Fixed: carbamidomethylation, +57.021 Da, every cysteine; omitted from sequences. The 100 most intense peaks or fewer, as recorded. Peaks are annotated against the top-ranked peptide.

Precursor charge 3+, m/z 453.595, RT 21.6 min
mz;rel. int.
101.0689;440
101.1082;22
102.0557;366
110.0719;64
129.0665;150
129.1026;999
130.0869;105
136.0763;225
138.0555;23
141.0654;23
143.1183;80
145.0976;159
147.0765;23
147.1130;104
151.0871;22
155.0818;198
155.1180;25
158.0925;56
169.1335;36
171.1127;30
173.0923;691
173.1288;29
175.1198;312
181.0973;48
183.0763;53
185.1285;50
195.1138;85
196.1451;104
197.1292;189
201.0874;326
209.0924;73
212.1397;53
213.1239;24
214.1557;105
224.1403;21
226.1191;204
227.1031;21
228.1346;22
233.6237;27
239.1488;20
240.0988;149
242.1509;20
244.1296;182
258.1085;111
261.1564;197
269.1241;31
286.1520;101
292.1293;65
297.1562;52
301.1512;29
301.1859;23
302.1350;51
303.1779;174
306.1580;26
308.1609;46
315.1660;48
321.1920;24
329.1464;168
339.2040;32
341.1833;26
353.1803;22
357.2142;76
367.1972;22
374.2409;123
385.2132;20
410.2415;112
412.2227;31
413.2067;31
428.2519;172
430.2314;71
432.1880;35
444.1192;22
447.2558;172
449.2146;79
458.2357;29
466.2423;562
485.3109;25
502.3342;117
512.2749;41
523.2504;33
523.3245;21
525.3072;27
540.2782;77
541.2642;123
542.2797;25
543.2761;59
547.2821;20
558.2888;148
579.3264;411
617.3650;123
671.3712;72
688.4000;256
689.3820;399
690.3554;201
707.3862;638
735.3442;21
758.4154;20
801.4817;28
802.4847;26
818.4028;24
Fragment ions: y1 = 147.11 | y2 = 261.16 | y3 = 374.24 | y4 = 502.33 | y5 = 617.37 | y6 = 688.40 | y7 = 801.48 | b3 = 301.19 | b4 = 430.23 | b5 = 558.29 | b6 = 671.37 | y1-H2O = 129.10 | y1-NH3 = 130.09 | y2-NH3 = 244.13 | y3-NH3 = 357.21 | y4-NH3 = 485.31 | b2-H2O = 212.14 | b2-NH3 = 213.12 | b4-H2O = 412.22 | b4-NH3 = 413.21 | b5-H2O = 540.28 | b5-NH3 = 541.26 | a1 = 101.11 | imm E = 102.06 | y7 13C = 802.48
First choice: KTAEQIADKLNK
Probability: 0.99
Other possibilities: nothing close
Modified residues: none
Calculated mass: 1357.7565 Da
Bond coverage: 9 of 11
Protein: Flagellar motor switch protein FliN (HMPREF9195_01569, A0AA87NQ02)
Position in protein: 198-209
Neutral mass: 1357.763 Da

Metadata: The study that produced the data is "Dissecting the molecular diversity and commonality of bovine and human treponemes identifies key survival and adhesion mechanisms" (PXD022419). Proteolytic enzyme: trypsin. MS/MS acquired on Q Exactive.